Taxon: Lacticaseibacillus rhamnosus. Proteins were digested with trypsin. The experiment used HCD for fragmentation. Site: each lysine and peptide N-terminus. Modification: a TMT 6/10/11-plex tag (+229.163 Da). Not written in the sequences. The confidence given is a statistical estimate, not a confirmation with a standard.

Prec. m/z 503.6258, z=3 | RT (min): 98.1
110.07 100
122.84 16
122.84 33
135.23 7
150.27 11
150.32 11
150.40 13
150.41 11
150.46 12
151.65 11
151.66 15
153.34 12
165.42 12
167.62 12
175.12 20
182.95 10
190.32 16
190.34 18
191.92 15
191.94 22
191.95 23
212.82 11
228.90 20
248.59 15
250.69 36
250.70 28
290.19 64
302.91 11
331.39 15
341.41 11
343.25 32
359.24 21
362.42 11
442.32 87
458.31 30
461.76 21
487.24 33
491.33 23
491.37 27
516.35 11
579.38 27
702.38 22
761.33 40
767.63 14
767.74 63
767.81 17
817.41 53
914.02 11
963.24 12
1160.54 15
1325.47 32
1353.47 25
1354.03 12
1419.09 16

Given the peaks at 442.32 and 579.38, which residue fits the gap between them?
They sit 137.06 apart, and that matches histidine (H) (residue mass 137.06).

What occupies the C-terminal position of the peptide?
Arginine, symbol R.

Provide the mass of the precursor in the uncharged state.
Neutral mass = 3 × (m/z − 1.00728) = 1507.856 Da.

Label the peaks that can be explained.
y1 +R 175.12; y3 +AL 359.24; y4 +V 458.31; y6 +DE 702.38; y7 +D 817.41; b1 +L 343.25; b2 +V 442.32; b3 +H 579.38; b3^2+ 290.19; b6^2+ +LDD 461.76; immonium H 110.07

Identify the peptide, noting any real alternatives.
  LVHLDDEVALR (prob. 99%)